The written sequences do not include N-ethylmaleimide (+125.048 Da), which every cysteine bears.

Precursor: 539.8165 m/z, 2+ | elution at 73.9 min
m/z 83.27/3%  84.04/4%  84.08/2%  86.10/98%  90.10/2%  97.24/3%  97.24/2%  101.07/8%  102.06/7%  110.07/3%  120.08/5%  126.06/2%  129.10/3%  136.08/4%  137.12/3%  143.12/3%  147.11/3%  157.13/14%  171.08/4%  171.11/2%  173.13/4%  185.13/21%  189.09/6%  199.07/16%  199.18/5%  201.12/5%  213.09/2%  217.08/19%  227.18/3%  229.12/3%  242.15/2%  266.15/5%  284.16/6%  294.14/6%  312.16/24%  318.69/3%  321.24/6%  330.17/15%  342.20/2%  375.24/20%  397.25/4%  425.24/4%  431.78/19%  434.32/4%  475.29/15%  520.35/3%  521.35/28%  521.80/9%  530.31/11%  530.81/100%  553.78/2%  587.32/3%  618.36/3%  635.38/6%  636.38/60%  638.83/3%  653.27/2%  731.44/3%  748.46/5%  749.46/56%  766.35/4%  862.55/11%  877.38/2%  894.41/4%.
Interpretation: ESILDSLK[Label:13C(6)15N(2)]R[Label:13C(6)15N(4)] (99%)
Mods: a heavy SILAC label on K8 and a heavy SILAC label on R9 | Calculated mass: 1077.6149 Da | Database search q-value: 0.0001 | Source protein: Adenosylhomocysteinase-like 1 (AhcyL1, Q9VZX9) | Protein positions: 286-294 | Neutral mass: 1077.618 Da | Residues whose order the peaks leave open: none
Annotated peaks: {"E-H2O immonium": 84.04, "L/I immonium": 86.10, "a1": 102.06, "int SI-CO": 173.13, "y1": 185.13, "a2": 189.09, "b2-H2O": 199.07, "int IL-CO": 199.18, "int SI": 201.12, "b2": 217.08, "int IL": 227.18, "int LD": 229.12, "b3-H2O": 312.16, "y5(2+)": 318.69, "y2": 321.24, "b3": 330.17, "int ILD": 342.20, "y6(2+)": 375.24, "b4-H2O": 425.24, "y7(2+)": 431.78, "y3": 434.32, "y8(2+)": 475.29, "y4": 521.35, "precursor-H2O(2+)": 530.81, "y5-H2O": 618.36, "y5": 636.38, "y6": 749.46, "y7": 862.55}

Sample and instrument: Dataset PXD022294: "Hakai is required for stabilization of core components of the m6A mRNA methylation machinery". Sample origin: Drosophila melanogaster. Sample conditions: strain: S2R+; material: cells; silac mix: Hakai knockdown (heavy) vs lacZ control knockdown (light), forward. The sample was digested using trypsin. Run on Q Exactive Plus, fragmented with HCD.